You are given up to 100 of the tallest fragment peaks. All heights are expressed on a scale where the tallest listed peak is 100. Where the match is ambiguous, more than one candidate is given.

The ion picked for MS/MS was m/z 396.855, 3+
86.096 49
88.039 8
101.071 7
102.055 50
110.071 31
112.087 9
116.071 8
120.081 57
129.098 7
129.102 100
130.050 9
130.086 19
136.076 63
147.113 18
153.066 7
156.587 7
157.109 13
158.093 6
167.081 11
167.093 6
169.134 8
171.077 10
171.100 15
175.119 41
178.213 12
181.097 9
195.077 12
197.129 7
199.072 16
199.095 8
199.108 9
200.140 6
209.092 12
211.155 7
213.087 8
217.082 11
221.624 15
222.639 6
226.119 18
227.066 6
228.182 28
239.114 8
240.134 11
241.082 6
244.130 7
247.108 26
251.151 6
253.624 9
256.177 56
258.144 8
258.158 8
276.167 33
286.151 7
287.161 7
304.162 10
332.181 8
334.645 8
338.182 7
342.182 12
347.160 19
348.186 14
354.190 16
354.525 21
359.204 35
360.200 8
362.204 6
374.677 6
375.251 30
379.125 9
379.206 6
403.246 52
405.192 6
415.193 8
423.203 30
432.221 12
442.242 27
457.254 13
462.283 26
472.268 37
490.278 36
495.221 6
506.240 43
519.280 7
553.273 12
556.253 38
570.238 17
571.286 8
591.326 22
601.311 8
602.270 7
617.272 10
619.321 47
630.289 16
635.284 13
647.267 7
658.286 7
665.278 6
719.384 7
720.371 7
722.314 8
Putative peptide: RVFSEM[Oxidation]M[Oxidation]TR [99%]
Molecular formula: C48H81N15O16S2
Theoretical neutral mass: 1187.5427 Da
Bonds covered: 7 of 8
Observed mass: 1187.543 Da
Residues whose order the peaks leave open: R1-V2
Assigned peaks:
m/z 175.119: y1 +R
m/z 276.167: y2 +T
m/z 423.203: y3 +M[Oxidation]
m/z 570.238: y4 +M[Oxidation]
m/z 256.177: b2 +RV
m/z 403.246: b3 +F
m/z 490.278: b4 +S
m/z 619.321: b5 +E
m/z 157.109: y1-H2O
m/z 158.093: y1-NH3
m/z 258.158: y2-H2O
m/z 359.204: y3-CH4SO
m/z 405.192: y3-H2O
m/z 506.240: y4-CH4SO
m/z 635.284: y5-CH4SO
m/z 722.314: y6-CH4SO
m/z 120.081: b2-NH3²⁺
m/z 472.268: b4-H2O
m/z 601.311: b5-H2O
m/z 374.677: b6-H2O²⁺
m/z 228.182: a2
m/z 375.251: a3
m/z 462.283: a4
m/z 591.326: a5
m/z 102.055: imm E
m/z 112.087: imm R-NH3

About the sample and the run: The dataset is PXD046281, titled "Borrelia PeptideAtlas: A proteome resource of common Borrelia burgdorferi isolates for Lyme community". The biological source of the sample is Borreliella burgdorferi. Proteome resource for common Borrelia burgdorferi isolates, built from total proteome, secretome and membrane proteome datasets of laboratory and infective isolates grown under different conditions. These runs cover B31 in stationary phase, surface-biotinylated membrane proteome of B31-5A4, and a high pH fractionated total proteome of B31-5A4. The sample: run type: fraction series; strain: B31-5A4; extract: total proteome, high pH reversed-phase fractionation; fraction: fraction 7.